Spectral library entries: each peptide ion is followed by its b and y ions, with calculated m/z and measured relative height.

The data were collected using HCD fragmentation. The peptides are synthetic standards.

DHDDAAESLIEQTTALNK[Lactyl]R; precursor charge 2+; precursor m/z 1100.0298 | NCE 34
- 175.119 38 "y1"
- 253.093 100 "b2"
- 368.120 36 "b3"
- 483.147 53 "b4"
- 554.184 59 "b5"
- 954.380 25 "b9"
- 1003.553 45 "y8"
- 1132.596 55 "y9"
- 1245.680 34 "y10"
- 1358.764 29 "y11"
- 1445.796 62 "y12"
- 1574.838 30 "y13"

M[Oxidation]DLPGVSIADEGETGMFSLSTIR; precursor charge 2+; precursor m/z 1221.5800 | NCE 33
- 175.119 100 "y1"
- 263.070 66 "b2"
- 288.203 27 "y2"
- 376.154 82 "b3"
- 476.283 23 "y4"
- 676.399 22 "y6"
- 823.467 23 "y7"
- 1011.529 24 "y9"
- 1034.007 40 "y20++"
- 1112.577 33 "y10"
- 1298.641 39 "y12"
- 1427.683 49 "y13"
- 1542.710 34 "y14"
- 1613.748 78 "y15"
- 1813.864 52 "y17"

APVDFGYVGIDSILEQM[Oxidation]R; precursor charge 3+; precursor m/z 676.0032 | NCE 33
- 169.097 6 "b2"
- 175.119 15 "y1"
- 268.166 4 "b3"
- 290.131 1 "y4++"
- 322.154 7 "y2"
- 346.673 6 "y5++"
- 383.193 12 "b4"
- 403.215 1 "y6++"
- 450.213 27 "y3"
- 530.261 7 "b5"
- 579.255 66 "y4"
- 587.282 10 "b6"
- 692.340 100 "y5"
- 750.346 34 "b7"
- 805.424 13 "y6"
- 822.409 3 "y14++"
- 849.414 23 "b8"
- 892.456 16 "y7"
- 906.436 40 "b9"
- 1007.483 22 "y8"
- 1019.520 9 "b10"
- 1120.567 1 "y9"
- 1134.547 10 "b11"
- 1177.588 3 "y10"
- 1221.579 7 "b12"
- 1334.663 1 "b13"

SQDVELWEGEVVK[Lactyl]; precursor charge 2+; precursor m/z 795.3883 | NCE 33
- 216.098 62 "b2"
- 331.125 100 "b3"
- 430.193 13 "b4"
- 732.377 34 "y6"
- 918.457 53 "y7"
- 1031.541 37 "y8"
- 1160.583 43 "y9"
- 1259.652 19 "y10"
- 1374.679 25 "y11"